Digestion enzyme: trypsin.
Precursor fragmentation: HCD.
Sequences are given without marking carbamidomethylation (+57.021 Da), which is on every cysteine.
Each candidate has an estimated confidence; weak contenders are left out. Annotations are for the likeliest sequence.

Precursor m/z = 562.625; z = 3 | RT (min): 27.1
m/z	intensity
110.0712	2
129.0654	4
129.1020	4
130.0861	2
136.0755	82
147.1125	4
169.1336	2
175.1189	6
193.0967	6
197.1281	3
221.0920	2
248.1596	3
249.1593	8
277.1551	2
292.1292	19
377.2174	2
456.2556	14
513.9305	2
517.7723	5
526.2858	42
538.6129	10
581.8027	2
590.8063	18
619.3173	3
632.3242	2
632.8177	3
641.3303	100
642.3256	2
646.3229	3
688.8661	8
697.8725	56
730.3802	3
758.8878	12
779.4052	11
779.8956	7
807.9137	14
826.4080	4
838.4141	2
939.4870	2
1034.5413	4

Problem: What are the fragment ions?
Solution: y1 +R 175.1189 | y4 +PPS 456.2556 | y9++ 526.2858 | y10++ +E 590.8063 | y11++ +T 641.3303 | y12++ +L 697.8725 | y13++ +Y 779.4052 | y14++ +G 807.9137 | b2 +AG 129.0654 | b3 +Y 292.1292 | y7-NH3 838.4141 | y9-NH3 1034.5413 | y9-NH3++ 517.7723 | y10-H2O++ 581.8027 | y11-H2O++ 632.3242 | y11-NH3++ 632.8177 | y12-H2O++ 688.8661 | int PV-CO 169.1336 | int GY-CO 193.0967 | int PV 197.1281 | int GY 221.0920 | int YL-CO 249.1593 | int YL 277.1551 | Imm-Y 136.0755

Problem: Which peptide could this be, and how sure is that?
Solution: AGYLTEPVNREPPSR
Reliability: 99%

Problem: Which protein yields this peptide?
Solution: Glycerol-3-phosphate dehydrogenase, mitochondrial (Gpd2, Q64521, Mus musculus), residues 43 to 57.

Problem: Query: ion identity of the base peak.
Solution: m/z: 641.3303 | Ion: y11++ | Description: the last 11 residues (TEPVNREPPSR), charge 2+

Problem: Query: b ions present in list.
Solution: b2 and b3.